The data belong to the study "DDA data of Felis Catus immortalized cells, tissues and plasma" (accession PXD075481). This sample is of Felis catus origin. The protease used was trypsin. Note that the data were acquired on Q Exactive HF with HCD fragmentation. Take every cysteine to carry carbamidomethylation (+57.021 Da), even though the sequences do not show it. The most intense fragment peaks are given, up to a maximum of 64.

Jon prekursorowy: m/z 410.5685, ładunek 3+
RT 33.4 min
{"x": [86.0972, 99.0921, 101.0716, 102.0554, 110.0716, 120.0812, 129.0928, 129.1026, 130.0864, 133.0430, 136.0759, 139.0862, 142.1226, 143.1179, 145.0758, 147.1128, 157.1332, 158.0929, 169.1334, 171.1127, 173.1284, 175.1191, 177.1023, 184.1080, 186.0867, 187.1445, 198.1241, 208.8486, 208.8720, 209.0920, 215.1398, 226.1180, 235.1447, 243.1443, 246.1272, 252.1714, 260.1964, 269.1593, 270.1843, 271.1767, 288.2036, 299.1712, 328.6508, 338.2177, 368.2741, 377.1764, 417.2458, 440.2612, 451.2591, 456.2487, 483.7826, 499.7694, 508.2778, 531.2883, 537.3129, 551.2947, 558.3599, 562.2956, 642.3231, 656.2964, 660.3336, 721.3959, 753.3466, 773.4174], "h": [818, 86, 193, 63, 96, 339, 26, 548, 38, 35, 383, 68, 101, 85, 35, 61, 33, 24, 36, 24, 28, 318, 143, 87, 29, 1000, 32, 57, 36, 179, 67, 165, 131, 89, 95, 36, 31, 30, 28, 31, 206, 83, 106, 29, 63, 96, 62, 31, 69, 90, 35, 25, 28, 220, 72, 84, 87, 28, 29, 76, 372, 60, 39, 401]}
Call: TINKLENELR
Probability: 99%
Alternatives: none in contention
PTMs: none; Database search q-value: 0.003; Protein's organism: Felis catus; Precursor neutral mass: 1228.684 Da; Specificity: one end was not made by the enzyme; Order taken from the database: T1-I2
Peaks accounted for: 175.12 is y1, 288.20 is y2, 417.25 is y3, 531.29 is y4, 660.33 is y5, 773.42 is y6, 451.26 is y7²⁺, 508.28 is y8²⁺, 215.14 is b2, 158.09 is y1-NH3, 271.18 is y2-NH3, 642.32 is y5-H2O, 499.77 is y8-NH3²⁺, 187.14 is a2, 243.14 is int(NK), 86.10 is Imm-L/I, 102.06 is Imm-E